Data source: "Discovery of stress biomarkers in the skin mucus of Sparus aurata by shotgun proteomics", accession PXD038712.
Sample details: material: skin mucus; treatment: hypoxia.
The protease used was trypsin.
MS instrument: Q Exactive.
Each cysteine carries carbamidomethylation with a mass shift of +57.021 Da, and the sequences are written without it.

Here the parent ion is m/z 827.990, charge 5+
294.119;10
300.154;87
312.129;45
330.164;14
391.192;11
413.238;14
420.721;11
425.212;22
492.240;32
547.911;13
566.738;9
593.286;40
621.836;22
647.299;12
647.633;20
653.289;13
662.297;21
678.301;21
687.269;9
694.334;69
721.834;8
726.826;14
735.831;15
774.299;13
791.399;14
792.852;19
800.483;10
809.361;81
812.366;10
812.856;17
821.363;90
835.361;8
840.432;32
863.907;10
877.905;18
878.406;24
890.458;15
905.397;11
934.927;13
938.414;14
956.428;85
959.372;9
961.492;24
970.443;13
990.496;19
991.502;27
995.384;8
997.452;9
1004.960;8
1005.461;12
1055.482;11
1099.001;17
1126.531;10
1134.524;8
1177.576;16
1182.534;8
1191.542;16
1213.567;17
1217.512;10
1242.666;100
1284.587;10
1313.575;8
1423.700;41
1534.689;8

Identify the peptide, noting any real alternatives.
SSHISLNTHDSGSFNGLNASTGDEHFPISGIFDTTTESR (fairly confident, 90%)

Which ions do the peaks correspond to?
391.192 [y3] | 492.240 [y4] | 593.286 [y5] | 694.334 [y6] | 809.361 [y7] | 956.428 [y8] | 1126.531 [y10] | 1213.567 [y11] | 1423.700 [y13] | 1004.960 [y18++] | 1055.482 [y19++] | 1099.001 [y20++] | 1134.524 [y21++] | 1191.542 [y22++] | 312.129 [b3] | 425.212 [b4] | 662.297 [b13++] | 735.831 [b14++] | 792.852 [b15++] | 821.363 [b16++] | 547.911 [b16+++] | 877.905 [b17++] | 934.927 [b18++] | 970.443 [b19++] | 647.299 [b19+++] | 938.414 [y8-H2O] | 1182.534 [y22-H2O++] | 294.119 [b3-H2O] | 653.289 [b13-H2O++] | 726.826 [b14-H2O++] | 812.856 [b16-NH3++] | 647.633 [b19+++ iso1] | 878.406 [b17++ iso1] | 1005.461 [y18++ iso1]

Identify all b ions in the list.
b3, b4, b13, b14, b15, b16, b17, b18 and b19.

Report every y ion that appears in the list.
y3, y4, y5, y6, y7, y8, y10, y11, y13, y18, y19, y20, y21 and y22.

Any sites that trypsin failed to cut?
No missed cleavages.